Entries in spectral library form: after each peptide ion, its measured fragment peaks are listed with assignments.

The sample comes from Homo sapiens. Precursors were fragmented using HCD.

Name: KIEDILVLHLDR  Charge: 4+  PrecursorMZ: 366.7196
110.0715 206 immonium H
129.1022 203
158.0924 21 y(1)-NH3
166.0609 45
175.1188 294 y(1)
178.1335 18
185.1646 494 internal LV-CO
197.1647 103
199.1078 36
199.1800 23
201.1232 41
213.1234 20
213.1595 203 internal LV
214.1912 35 a(2)
223.1552 82 internal LH-CO
224.1756 39 b(2)-H2O
225.1592 21 b(2)-NH3
227.0658 17 internal ED-H2O
234.1235 53
242.1857 57 b(2)
245.0762 26 internal ED
251.1498 206 internal LH
270.6476 999 y(4)^2
273.1187 27 y(2)-NH3
277.1707 29
277.6668 18
284.0088 17
286.1755 46
290.1454 92 y(2)
294.1446 16
309.6714 26
327.1899 518 y(5)^2
348.1671 21
350.2182 67 internal VLH
353.2178 47 b(3)-H2O
358.1603 69 internal IED
359.2051 25
364.2330 28 internal LHL
371.2281 106 b(3)
376.7235 424 y(6)^2
386.2021 26 y(3)-NH3
403.2294 504 y(3)
423.2230 18
433.2654 253 y(7)^2
440.2495 112
458.2589 29 a(4)
463.3009 16 internal LVLH
468.2448 88 b(4)-H2O
469.2287 66 b(4)-NH3
486.2551 624 b(4)
503.2808 53
504.2777 21
505.2610 16
523.2582 37 y(4)-NH3
540.2881 731 y(4)
553.3345 42
554.3307 24
571.3445 94 a(5)
581.3293 41 b(5)-H2O
582.3246 17
599.3391 236 b(5)
636.3441 18 y(5)-NH3
653.3718 513 y(5)
752.4386 69 y(6)
Probability correct: 99%

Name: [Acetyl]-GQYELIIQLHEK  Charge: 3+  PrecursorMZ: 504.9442
110.0716 235 immonium H
120.0809 556
129.1022 133 y(1)-H2O
130.0863 86 y(1)-NH3
147.1127 154 y(1)
159.0917 186
175.1192 79
199.1798 76
213.0866 105
231.1127 165
242.1495 109
247.1062 77
249.1229 327
251.1506 112
258.1436 104 y(2)-H2O
267.1085 216
272.1714 120
275.1009 76
276.1551 109 y(2)
277.1177 200
292.1286 129
318.6735 84 y(5)-H2O^2
360.2241 84
362.1812 82 internal LHE-H2O
378.1288 125
379.2086 87 internal QLH
380.1915 82 internal LHE
384.2241 124 y(6)^2
390.1762 90
391.1600 86 b(3)
413.2145 409 y(3)
421.1712 329 internal QYE
425.2058 112
432.1875 169
433.2203 411
485.7187 186
489.2697 190
490.2323 108
491.2209 74
500.2644 79
502.1940 85 b(4)-H2O
516.2466 85
517.2310 74
518.3085 78
519.2195 544
526.2980 308 y(4)
534.2565 159 internal QYEL
545.2691 91
546.3030 264
604.3058 86
615.2737 105 b(5)-H2O
619.3308 75 b(10)^2
621.3321 97
632.3030 999
636.3367 877
654.3565 376 y(5)
735.4047 289
745.3868 490
758.3668 164
767.4406 650 y(6)
849.4021 174
873.3713 133
880.5242 108 y(7)
970.4292 166
Probability correct: 90%

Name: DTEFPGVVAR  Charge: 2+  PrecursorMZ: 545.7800
120.0807 70 immonium F
129.1024 27
130.0500 12
130.0866 12
136.0755 41
144.0654 89
147.1129 22
155.0813 42 internal PG
171.0763 22
175.1185 69 y(1)
181.0603 12
189.0869 127 a(2)
199.0709 320 b(2)-H2O
213.0870 11
217.0816 121 b(2)
226.1543 22
231.1140 11
246.1550 22 y(2)
249.1223 52 internal EF-CO
254.1496 65 internal PGV
277.1170 27 internal EF
278.1132 14
296.0677 12
299.6866 144 y(6)^2
300.1186 42
310.1029 10
310.1762 10
325.2219 32
328.1133 319 b(3)-H2O
345.2235 39 y(3)
346.1245 131 b(3)
348.1375 13
353.2180 32 internal PGVV
364.1855 35
373.2199 31 y(7)^2
438.1429 12
441.1764 11
444.2921 28 y(4)
501.3140 145 y(5)
524.2145 11
570.3350 27
581.3411 33 y(6)-NH3
598.3658 999 y(6)
641.2344 47
708.6892 10
727.4171 11
728.4047 23 y(7)-NH3
745.4345 222 y(7)
799.3399 38
856.4694 33 y(8)-H2O
872.3291 11
874.4792 123 y(8)
916.9553 11
917.3841 115
919.3786 10
945.3796 11
946.3806 14
1032.4070 51
Probability correct: 99%